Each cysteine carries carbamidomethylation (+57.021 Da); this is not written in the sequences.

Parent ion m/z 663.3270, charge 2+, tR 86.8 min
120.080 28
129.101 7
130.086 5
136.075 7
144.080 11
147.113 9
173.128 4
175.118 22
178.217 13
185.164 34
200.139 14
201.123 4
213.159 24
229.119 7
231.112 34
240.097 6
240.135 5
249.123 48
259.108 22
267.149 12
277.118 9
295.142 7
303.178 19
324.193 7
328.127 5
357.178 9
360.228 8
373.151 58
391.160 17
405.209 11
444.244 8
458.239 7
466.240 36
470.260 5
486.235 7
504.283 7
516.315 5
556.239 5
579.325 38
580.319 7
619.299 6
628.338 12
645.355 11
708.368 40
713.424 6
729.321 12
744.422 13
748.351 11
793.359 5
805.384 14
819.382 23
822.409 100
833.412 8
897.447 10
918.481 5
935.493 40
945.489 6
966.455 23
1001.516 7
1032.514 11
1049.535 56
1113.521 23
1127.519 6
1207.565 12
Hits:
1) EFNLNELYQR	99%
Elemental formula: C59H88N16O19
Precursor error: -1.3 ppm
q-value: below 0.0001
Protein's organism: Homo sapiens
Observed mass: 1324.639 Da
Order not shown by the fragments: E1-F2
Fragment assignments: 120.080 (F immonium) | 136.075 (Y immonium) | 175.118 (y1) | 249.123 (a2) | 259.108 (b2-H2O) | 277.118 (b2) | 303.178 (y2) | 357.178 (int LNE) | 373.151 (b3-H2O) | 391.160 (b3) | 466.240 (y3) | 470.260 (int LNEL) | 486.235 (b4-H2O) | 579.325 (y4) | 708.368 (y5) | 729.321 (b6-H2O) | 805.384 (y6-NH3) | 822.409 (y6) | 935.493 (y7) | 1032.514 (y8-NH3) | 1049.535 (y8)
Likely also present: LVFFAEDVGSNK [z=2] - 147.113 (y1) | 213.159 (b2) | 360.228 (b3) | 405.209 (y4) | 619.299 (y6) | 748.351 (y7) | 819.382 (y8) | 966.455 (y9) | 1113.521 (y10)

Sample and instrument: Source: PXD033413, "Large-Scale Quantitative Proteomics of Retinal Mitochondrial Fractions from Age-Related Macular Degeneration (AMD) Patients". The sample was obtained from Homo sapiens. Sample details: material: retinal pigment epithelium, organelle-enriched fraction; clinical group: early AMD (Minnesota Grading System stage 2). The protease here was trypsin. What were the spectra measured on? Orbitrap Fusion Lumos.